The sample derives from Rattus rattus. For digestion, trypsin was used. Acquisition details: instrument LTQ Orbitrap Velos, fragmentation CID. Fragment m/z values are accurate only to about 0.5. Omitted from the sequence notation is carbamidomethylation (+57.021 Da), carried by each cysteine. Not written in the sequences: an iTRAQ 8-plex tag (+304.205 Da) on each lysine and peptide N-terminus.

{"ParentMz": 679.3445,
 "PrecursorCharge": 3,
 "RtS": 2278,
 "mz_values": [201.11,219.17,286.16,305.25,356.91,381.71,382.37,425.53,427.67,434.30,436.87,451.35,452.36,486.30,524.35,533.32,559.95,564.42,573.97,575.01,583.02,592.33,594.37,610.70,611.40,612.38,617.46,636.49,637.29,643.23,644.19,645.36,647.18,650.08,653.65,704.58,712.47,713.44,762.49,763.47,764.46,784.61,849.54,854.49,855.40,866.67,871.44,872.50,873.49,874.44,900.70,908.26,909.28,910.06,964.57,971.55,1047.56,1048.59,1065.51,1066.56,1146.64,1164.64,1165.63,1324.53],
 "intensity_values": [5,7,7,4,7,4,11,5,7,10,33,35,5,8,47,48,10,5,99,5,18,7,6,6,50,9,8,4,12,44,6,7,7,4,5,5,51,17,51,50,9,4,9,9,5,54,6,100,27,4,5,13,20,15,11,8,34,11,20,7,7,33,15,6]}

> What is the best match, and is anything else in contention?
EGTAVSDTVCTCK
Est. probability: 99%

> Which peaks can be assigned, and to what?
451.35 y1 | 611.40 y2 | 712.47 y3 | 356.91 y3 2+ | 872.50 y4 | 436.87 y4 2+ | 971.55 y5 | 486.30 y5 2+ | 434.30 b1 | 592.33 b3 | 762.49 b5 | 849.54 b6 | 425.53 b6 2+ | 964.57 b7 | 1065.51 b8 | 533.32 b8 2+ | 1164.64 b9 | 583.02 b9 2+ | 854.49 y4-H2O | 645.36 b4-H2O | 1047.56 b8-H2O | 524.35 b8-H2O 2+ | 1146.64 b9-H2O | 573.97 b9-H2O 2+ | 704.58 b11-H2O 2+ | 564.42 a3 | 452.36 y1 M+1 | 612.38 y2 M+1 | 873.49 y4 M+1 | 1048.59 b8-H2O M+1 | 1066.56 b8 M+1 | 1165.63 b9 M+1

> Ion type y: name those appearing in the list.
y1, y2, y3, y4 and y5.

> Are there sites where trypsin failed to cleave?
Zero.

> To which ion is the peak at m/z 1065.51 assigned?
The ion observed at m/z 1065.51 is b8. It represents the first 8 residues (EGTAVSDT), charge 1+.